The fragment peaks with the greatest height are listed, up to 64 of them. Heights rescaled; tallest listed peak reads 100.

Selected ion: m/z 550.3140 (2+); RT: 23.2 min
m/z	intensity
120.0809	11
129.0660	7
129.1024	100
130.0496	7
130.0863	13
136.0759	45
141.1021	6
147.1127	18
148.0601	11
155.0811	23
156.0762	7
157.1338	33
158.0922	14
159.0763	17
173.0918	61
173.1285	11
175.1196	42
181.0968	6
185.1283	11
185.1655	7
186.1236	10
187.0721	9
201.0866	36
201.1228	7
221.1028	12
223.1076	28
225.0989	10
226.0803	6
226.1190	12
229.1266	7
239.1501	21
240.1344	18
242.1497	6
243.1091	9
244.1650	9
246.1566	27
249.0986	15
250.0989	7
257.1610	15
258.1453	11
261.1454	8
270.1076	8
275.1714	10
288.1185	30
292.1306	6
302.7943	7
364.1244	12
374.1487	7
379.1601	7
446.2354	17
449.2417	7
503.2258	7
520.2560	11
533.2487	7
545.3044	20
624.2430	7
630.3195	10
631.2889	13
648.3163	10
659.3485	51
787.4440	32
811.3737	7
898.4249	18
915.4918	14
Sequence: ALQKNVAEAR
Match probability: 99%
Precursor mass error: -1.0 ppm | Termini: one end was not made by the enzyme
Fragment assignments:
120.0809	11	unassigned
129.0660	7	unassigned
129.1024	100	unassigned
130.0496	7	unassigned
130.0863	13	unassigned
136.0759	45	unassigned
141.1021	6	unassigned
147.1127	18	unassigned
148.0601	11	unassigned
155.0811	23	unassigned
156.0762	7	unassigned
157.1338	33	a(2)
158.0922	14	y(1)-NH3
159.0763	17	unassigned
173.0918	61	unassigned
173.1285	11	unassigned
175.1196	42	y(1)
181.0968	6	unassigned
185.1283	11	b(2)
185.1655	7	unassigned
186.1236	10	unassigned
187.0721	9	unassigned
201.0866	36	unassigned
201.1228	7	unassigned
221.1028	12	unassigned
223.1076	28	unassigned
225.0989	10	unassigned
226.0803	6	unassigned
226.1190	12	unassigned
229.1266	7	y(2)-NH3
239.1501	21	unassigned
240.1344	18	unassigned
242.1497	6	unassigned
243.1091	9	unassigned
244.1650	9	unassigned
246.1566	27	y(2)
249.0986	15	unassigned
250.0989	7	unassigned
257.1610	15	unassigned
258.1453	11	unassigned
261.1454	8	unassigned
270.1076	8	unassigned
275.1714	10	unassigned
288.1185	30	unassigned
292.1306	6	unassigned
302.7943	7	unassigned
364.1244	12	unassigned
374.1487	7	unassigned
379.1601	7	unassigned
446.2354	17	y(4)
449.2417	7	unassigned
503.2258	7	unassigned
520.2560	11	unassigned
533.2487	7	unassigned
545.3044	20	y(5)
624.2430	7	unassigned
630.3195	10	unassigned
631.2889	13	unassigned
648.3163	10	unassigned
659.3485	51	y(6)
787.4440	32	y(7)
811.3737	7	unassigned
898.4249	18	unassigned
915.4918	14	y(8)

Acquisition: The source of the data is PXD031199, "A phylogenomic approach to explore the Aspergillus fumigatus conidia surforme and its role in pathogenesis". Recorded for this sample: material: conidial surface peptides (trypsin shaving); medium: potato dextrose agar. Digestion protease: trypsin. The peptides were measured on Q Exactive HF.